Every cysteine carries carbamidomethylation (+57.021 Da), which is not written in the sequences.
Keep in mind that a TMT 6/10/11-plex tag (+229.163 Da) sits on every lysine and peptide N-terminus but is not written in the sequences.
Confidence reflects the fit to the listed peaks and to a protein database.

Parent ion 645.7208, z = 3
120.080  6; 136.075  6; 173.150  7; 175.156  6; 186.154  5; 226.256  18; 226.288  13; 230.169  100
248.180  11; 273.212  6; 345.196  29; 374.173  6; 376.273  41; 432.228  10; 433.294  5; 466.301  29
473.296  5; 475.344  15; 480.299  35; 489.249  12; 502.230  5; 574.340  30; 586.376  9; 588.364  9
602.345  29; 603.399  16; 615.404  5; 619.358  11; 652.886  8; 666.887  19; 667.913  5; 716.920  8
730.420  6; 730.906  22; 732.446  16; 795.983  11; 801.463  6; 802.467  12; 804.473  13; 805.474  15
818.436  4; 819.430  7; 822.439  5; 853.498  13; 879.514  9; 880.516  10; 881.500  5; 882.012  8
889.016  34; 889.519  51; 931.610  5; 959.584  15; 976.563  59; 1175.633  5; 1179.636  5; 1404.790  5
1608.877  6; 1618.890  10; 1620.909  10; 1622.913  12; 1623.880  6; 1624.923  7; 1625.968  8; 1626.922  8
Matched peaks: Imm-F at 120.08, cleaved tag at 230.17, b1 at 345.20, y1 at 376.27, b2 at 432.23, y2 at 475.34, b5²⁺ at 480.30, b3 at 489.25, int. PFEQ at 502.23, y3-NH3 at 586.38, y3 at 603.40, int. SGLK at 615.40, b8²⁺ at 666.89, b9²⁺ at 730.91, y4 at 732.45, y10²⁺ at 795.98, y5 at 879.51, y5+i at 880.52, b5 at 959.58, y6 at 976.56
Putative IDs:
#1 DSGLKPFEQVK (0.99)
Precursor mass error: -2.1 ppm | Intensity explained: 48% | Backbone bonds with an ion: 9 of 10 | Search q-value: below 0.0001 | Protein match: Long-chain-fatty-acid--CoA ligase 1 (ACSL1, P33121) | Order not fixed by the main ion series: L4-K5

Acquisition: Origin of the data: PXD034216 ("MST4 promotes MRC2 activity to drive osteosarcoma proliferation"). This one is from Homo sapiens. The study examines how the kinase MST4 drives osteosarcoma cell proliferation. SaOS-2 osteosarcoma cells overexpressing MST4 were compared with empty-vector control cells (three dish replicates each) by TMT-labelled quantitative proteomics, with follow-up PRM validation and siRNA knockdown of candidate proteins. Experimental condition: strain: SaOS-2; material: osteosarcoma cells; tmt mix: MST4 overexpression and empty vector control, three replicates each. Peptides were produced with trypsin as the protease. These are HCD spectra acquired on Orbitrap Fusion.